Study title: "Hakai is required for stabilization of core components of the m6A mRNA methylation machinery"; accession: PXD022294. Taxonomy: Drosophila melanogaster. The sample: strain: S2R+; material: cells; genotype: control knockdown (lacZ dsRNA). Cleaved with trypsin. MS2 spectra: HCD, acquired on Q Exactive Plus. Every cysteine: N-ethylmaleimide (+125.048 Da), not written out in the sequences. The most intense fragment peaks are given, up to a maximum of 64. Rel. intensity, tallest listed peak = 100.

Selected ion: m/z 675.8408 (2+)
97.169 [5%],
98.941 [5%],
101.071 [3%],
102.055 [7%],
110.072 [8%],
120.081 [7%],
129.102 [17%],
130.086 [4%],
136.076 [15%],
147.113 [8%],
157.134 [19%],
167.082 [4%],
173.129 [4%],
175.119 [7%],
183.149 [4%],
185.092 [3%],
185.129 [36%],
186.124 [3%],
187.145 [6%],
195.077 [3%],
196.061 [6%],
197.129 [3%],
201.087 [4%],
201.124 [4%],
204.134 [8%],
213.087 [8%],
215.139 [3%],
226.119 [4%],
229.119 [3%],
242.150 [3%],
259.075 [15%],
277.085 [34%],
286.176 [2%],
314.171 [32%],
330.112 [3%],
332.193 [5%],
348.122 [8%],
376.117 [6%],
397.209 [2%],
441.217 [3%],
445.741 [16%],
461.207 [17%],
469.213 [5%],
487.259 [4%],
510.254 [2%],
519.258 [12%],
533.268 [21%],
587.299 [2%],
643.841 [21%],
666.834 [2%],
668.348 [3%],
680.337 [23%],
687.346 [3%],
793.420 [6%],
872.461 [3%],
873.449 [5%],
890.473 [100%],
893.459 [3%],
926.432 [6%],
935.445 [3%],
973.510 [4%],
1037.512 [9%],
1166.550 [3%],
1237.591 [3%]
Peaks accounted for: 147.113 y1 +K, 204.134 y2 +G, 332.193 y3 +Q, 533.268 y5 +SN, 680.337 y6 +F, 793.420 y7 +L, 890.473 y8 +P, 445.741 y8(2+), 1037.512 y9 +M[Oxidation], 519.258 y9(2+), 1166.550 y10 +E, 1237.591 y11 +A, 185.129 b2 +LA, 314.171 b3 +E, 461.207 b4 +M[Oxidation], 129.102 y1-H2O, 130.086 y1-NH3, 186.124 y2-H2O, 872.461 y8-H2O, 873.449 y8-NH3, 973.510 y9-CH4SO, 487.259 y9-CH4SO(2+), 510.254 y9-H2O(2+), 397.209 b4-CH4SO, 157.134 a2, 286.176 a3, 643.841 parent-CH4SO(2+), 666.834 parent-H2O(2+), 201.087 int. AE, 259.075 int. EM[Oxidation]-H2O, 277.085 int. EM[Oxidation], 330.112 int. AEM[Oxidation]-H2O, 348.122 int. AEM[Oxidation], 687.346 int. PLFSNQ, 101.071 imm. Q, 102.055 imm. E, 120.081 imm. F
Ranked matches: {"LAEM[Oxidation]PLFSNQGK": 0.99}
Modified residues: oxidation on M4
Chemical formula: C59H95N15O19S
Intensity explained: 79%
Backbone bonds with an ion: 10 of 11
Neutral mass: 1349.667 Da